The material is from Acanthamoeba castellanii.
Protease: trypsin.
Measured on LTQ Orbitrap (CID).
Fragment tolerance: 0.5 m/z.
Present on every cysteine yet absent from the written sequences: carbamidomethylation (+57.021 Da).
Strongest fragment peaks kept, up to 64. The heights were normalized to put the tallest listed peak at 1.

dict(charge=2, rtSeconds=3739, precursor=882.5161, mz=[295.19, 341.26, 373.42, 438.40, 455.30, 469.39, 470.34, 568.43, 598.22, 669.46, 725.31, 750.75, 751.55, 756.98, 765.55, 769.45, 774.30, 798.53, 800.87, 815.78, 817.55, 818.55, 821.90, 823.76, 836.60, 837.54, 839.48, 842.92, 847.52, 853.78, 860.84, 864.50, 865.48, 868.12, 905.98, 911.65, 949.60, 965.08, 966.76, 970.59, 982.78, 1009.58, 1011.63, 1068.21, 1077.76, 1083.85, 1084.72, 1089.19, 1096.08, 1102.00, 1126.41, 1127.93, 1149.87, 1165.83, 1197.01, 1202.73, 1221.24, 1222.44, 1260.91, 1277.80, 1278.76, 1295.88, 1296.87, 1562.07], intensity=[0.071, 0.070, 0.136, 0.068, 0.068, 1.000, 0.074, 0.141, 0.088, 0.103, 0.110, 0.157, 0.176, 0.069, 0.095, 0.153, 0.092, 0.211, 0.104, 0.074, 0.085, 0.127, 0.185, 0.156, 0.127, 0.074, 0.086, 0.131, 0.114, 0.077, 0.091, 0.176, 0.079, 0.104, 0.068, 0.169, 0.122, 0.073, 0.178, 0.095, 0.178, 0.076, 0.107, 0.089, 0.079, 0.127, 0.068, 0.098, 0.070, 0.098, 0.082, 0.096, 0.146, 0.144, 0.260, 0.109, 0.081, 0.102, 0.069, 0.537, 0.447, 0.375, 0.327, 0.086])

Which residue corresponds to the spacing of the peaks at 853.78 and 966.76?
A difference of 112.98 is observed; it matches leucine or isoleucine (L/I), residue mass 113.08.

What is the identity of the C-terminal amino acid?
Lysine, symbol K.

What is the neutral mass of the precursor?
Result 1763.018 Da; calc: (m/z − 1.00728) × 2.

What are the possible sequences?
ILNNLLTAIESIPPAGK (99%)

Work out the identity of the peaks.
b3: 341.26
b4-NH3: 438.40
b4: 455.30
y5: 469.39
y5 M+1: 470.34
b5: 568.43
y7: 669.46
b7-NH3: 765.55
y15^2: 769.45
y8: 798.53
b8-NH3: 836.60
b8-NH3 M+1: 837.54
b8: 853.78
y9: 911.65
b9-NH3: 949.60
b9: 966.76
y10: 982.78
b10-H2O: 1077.76
y11: 1083.85
y11 M+1: 1084.72
b11-NH3: 1165.83
b12-H2O: 1277.80
b12-H2O M+1: 1278.76
b12: 1295.88
b12 M+1: 1296.87

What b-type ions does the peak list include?
b3, b4, b5, b8, b9 and b12.

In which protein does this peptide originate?
Uncharacterized protein (ACA1_391570, L8GRL7), residues 625 to 641.

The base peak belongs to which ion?
That peak, m/z 469.39, is y5: the last 5 residues (PPAGK), charge 1+.